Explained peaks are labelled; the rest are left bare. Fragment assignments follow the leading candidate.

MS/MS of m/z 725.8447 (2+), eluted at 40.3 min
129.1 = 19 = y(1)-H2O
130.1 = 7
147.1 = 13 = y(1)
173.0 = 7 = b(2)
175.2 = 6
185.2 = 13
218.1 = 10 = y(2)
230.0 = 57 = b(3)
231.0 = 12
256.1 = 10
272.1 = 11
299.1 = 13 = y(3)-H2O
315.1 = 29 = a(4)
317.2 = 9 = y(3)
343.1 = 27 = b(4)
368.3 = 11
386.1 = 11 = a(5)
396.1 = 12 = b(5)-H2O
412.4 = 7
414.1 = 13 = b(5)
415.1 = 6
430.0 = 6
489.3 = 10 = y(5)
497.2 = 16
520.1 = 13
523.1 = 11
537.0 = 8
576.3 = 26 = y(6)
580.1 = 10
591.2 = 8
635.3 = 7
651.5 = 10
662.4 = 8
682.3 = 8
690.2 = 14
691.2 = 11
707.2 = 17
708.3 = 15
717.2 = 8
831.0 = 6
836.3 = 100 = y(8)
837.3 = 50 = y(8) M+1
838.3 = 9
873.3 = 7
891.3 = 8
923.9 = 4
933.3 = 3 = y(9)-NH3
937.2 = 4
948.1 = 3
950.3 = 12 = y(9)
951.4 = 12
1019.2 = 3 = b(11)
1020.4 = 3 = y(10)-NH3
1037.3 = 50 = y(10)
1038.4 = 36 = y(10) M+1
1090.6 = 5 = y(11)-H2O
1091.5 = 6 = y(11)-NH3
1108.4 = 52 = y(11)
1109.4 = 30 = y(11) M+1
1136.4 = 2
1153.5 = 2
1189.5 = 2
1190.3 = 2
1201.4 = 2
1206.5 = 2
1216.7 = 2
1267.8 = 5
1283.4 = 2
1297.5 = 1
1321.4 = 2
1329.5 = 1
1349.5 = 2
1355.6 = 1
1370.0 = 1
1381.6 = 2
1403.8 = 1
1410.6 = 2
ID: DGGLASNPYSGDVAK
Confidence: very strong
Other candidates: n/a
Modifications: none; Elemental formula: C61H95N17O24; Calculated mass: 1449.6736 Da; Share of listed intensity explained: 64%; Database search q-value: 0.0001; Order taken from the database: D1-G2, P8-Y9

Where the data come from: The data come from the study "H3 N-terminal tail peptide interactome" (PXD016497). Source species: Xenopus laevis. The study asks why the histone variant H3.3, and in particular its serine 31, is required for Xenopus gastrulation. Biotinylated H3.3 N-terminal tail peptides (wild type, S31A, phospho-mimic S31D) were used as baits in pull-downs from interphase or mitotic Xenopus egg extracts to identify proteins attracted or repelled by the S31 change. Conditions of this sample: material: egg extract; extract: biotinylated H3.3 N-terminal tail peptide pull-down, streptavidin beads. The proteins were cleaved with trypsin. The fragmentation method was HCD, and the measurements were made on Orbitrap Fusion. Expect fragment mass errors of up to 0.5 m/z.